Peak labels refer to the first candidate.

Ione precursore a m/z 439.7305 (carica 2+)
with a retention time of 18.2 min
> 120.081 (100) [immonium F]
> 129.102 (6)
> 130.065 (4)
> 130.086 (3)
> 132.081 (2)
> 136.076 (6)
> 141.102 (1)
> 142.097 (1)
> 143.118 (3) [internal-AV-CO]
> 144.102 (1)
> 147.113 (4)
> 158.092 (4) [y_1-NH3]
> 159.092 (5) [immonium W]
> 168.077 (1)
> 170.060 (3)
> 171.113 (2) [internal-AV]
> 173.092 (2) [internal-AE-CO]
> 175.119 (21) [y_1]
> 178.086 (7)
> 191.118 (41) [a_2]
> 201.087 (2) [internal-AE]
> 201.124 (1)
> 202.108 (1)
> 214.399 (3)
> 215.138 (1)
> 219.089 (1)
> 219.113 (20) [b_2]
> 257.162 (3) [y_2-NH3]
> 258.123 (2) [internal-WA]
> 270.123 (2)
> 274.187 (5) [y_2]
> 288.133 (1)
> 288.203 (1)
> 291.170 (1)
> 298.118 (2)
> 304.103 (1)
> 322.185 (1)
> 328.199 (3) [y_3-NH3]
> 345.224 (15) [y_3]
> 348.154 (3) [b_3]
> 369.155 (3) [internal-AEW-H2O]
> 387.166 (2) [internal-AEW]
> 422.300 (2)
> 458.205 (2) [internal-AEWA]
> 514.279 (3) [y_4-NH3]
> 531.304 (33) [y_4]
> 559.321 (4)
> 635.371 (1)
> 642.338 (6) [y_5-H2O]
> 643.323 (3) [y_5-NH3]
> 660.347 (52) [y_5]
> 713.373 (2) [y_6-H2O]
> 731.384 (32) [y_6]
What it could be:
#1 FAEWAVR (firm)
Chemical formula: C42H59N11O10 | Monoisotopic mass: 877.4446 Da | Matched intensity: 85% | Bonds covered: 6 of 6 | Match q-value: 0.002 | Order not shown by the fragments: none

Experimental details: The protein sample was treated with trypsin for digestion. Mass spectrometer Q Exactive HF, fragmentation HCD.